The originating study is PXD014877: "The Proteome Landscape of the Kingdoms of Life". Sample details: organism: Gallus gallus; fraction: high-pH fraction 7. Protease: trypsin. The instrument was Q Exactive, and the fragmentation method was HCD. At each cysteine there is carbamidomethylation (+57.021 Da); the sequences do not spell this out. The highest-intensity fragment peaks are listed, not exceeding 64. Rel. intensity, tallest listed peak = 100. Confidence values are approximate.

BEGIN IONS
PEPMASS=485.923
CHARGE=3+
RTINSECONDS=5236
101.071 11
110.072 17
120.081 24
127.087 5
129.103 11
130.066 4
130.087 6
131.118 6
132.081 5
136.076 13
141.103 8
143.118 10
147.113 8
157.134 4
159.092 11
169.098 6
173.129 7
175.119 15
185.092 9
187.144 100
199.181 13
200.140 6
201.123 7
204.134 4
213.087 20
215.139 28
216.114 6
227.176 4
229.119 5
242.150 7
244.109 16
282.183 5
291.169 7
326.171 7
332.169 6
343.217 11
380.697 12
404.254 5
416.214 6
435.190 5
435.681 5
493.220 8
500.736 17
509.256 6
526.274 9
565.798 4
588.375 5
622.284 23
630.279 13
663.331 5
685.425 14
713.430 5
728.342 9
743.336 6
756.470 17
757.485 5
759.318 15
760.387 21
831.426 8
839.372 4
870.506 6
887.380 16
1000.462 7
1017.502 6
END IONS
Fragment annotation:
y(1): 175.119
y(4): 526.274
y(5): 663.331
y(5)(2+): 332.169
y(6): 760.387
y(6)(2+): 380.697
y(7): 831.426
y(7)(2+): 416.214
y(8): 1017.502
y(8)(2+): 509.256
y(9)(2+): 565.798
b(2): 213.087
b(3): 326.171
y(8)-NH3(2+): 500.736
a(2): 185.092
immonium H: 110.072
immonium W: 159.092
Peptide call: PDILWAPHHVDR
Chance of being right: 0.99
Not ruled out: none
Elemental formula: C67H98N20O17
Monoisotopic mass: 1454.7419 Da
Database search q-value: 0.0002
Neutral mass: 1454.747 Da